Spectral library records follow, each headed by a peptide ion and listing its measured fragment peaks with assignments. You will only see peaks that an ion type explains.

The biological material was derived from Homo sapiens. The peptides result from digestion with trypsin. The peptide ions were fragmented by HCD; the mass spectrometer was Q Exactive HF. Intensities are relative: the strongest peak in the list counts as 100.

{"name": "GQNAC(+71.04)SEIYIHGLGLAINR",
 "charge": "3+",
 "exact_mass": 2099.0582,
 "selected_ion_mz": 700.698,
 "mz_array": [169.061, 175.119, 186.088, 475.782, 778.446, 813.498, 865.463, 865.961, 900.966, 950.559, 957.997, 958.503, 1063.628, 1226.719],
 "intensity_array": [44, 78, 60, 29, 33, 100, 40, 52, 23, 100, 23, 31, 40, 42],
 "label": ["b2-NH3+", "y1+", "b2+", "y9++", "y14++", "y8+", "y15++", "y15++ iso1", "y16++", "y9+", "y17++", "y17++ iso1", "y10+", "y11+"]}
Certainty: good